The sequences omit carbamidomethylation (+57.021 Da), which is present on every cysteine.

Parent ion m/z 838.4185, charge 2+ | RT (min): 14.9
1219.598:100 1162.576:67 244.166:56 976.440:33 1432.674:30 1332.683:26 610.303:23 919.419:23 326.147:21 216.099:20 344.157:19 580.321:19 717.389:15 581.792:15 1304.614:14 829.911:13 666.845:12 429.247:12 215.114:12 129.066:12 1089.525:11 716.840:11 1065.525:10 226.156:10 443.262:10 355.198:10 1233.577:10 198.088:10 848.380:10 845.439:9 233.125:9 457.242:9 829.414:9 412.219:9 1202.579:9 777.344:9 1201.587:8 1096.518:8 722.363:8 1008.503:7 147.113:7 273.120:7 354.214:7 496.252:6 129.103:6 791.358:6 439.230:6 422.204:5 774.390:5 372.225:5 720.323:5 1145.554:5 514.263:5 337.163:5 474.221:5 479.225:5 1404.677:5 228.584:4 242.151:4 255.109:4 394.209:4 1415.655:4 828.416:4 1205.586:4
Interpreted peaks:
147.113: y1 +K
244.166: y2 +P
372.225: y3 +Q
443.262: y4 +A
580.321: y5 +H
845.439: y7 +QH
1008.503: y8 +Y
1065.525: y9 +G
1162.576: y10 +P
581.792: y10(2+)
1219.598: y11 +G
610.303: y11(2+)
1332.683: y12 +L
666.845: y12(2+)
774.390: y14(2+) +SQ
129.066: b2 +AG
216.099: b3 +S
344.157: b4 +Q
457.242: b5 +L
514.263: b6 +G
1096.518: b11
1233.577: b12 +H
1304.614: b13 +A
1432.674: b14 +Q
716.840: b14(2+)
129.103: y1-18
226.156: y2-18
354.214: y3-18
355.198: y3-17
828.416: y7-17
1145.554: y10-17
1202.579: y11-17
722.363: y13-17(2+)
198.088: b3-18
326.147: b4-18
439.230: b5-18
496.252: b6-18
1415.655: b14-17
429.247: a5
1205.586: a12
1404.677: a14
829.414: precursor-18(2+)
829.911: precursor-17(2+)
242.151: int. QL
255.109: int. GSQ-18
273.120: int. GSQ
337.163: int. HAQ
474.221: int. QHHA
720.323: int. PGYQHH
Putative IDs:
1. AGSQLGPGYQHHAQPK (very high)
Modified residues: none
Chemical formula: C73H110N24O22
Calculated monoisotopic mass: 1674.8227 Da
Explained intensity: 81%
Bonds covered: 13 of 15
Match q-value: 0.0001
Source protein: Kinesin-like protein KIF23 (KIF23, Q02241)
Stretches of unproven order: A1-G2, Q10-H11

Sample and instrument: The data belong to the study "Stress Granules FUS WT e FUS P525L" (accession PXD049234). The sample is from Homo sapiens. The study characterises the protein content of stress granules in a neural human cell model carrying wild-type FUS or the ALS-linked FUS P525L mutant. Stress granules induced by arsenite were immunoprecipitated through GFP-tagged G3BP1, with beads-only controls, in triplicate. Arsenite-induced stress granules enriched by mild lysis and differential centrifugation, immunoprecipitated via GFP-G3BP1 on magnetic beads; on-bead reduction, alkylation, digestion, desalting; LC-MS/MS on Orbitrap Exploris 480, positive ESI. Cleavage enzyme: trypsin. Instrument = Orbitrap Exploris 480; fragmentation = HCD.